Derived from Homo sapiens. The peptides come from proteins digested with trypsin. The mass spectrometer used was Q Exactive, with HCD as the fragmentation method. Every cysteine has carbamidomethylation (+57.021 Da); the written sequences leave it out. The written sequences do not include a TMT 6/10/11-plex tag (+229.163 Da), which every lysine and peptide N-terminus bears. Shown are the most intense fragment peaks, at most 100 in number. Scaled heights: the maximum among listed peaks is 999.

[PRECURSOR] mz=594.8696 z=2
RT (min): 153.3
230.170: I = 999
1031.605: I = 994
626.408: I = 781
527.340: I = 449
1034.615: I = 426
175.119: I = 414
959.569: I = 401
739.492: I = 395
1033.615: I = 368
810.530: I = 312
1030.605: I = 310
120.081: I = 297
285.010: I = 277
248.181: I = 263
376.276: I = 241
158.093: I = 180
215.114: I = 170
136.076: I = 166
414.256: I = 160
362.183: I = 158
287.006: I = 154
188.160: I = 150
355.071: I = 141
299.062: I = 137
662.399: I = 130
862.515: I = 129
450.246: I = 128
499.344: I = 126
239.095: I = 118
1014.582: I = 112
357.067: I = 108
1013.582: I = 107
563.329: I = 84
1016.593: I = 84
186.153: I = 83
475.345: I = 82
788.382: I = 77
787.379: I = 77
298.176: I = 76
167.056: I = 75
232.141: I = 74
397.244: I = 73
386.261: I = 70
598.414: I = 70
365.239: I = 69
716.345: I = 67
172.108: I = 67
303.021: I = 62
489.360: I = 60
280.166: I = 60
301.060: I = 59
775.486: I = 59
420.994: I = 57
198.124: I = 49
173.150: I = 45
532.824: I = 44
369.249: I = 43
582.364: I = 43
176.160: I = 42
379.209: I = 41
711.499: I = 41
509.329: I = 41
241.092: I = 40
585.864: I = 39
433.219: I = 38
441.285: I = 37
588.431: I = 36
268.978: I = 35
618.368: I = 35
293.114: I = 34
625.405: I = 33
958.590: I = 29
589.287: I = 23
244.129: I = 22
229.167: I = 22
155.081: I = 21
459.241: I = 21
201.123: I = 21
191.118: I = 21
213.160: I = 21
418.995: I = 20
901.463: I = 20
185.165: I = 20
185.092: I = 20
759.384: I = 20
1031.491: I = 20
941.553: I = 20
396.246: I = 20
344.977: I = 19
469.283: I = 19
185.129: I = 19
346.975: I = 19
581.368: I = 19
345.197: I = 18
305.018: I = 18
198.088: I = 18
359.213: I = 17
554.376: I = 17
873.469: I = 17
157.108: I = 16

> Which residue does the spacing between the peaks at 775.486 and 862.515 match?
The spacing comes out at 87.029. That corresponds to serine (S), residue mass 87.032.

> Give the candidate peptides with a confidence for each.
PSLVIAFGR
P(correct): 0.99

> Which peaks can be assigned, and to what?
120.081: immonium F | 157.108: y1-H2O | 158.093: y1-NH3 | 175.119: y1 | 215.114: y2-NH3 | 230.170: tag ion | 232.141: y2 | 362.183: y3-NH3 | 379.209: y3 | 386.261: a2 | 396.246: b2-H2O | 414.256: b2 | 433.219: y4-NH3 | 450.246: y4 | 499.344: a3 | 509.329: b3-H2O | 527.340: b3 | 563.329: y5 | 585.864: p-H2O²⁺ | 598.414: a4 | 626.408: b4 | 662.399: y6 | 711.499: a5 | 739.492: b5 | 775.486: y7 | 810.530: b6 | 862.515: y8

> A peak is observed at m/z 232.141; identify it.
Peak at m/z 232.141, assigned y2: the last 2 residues (GR), charge 1+.

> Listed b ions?
b2, b3, b4, b5 and b6.

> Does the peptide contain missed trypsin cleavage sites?
It has none.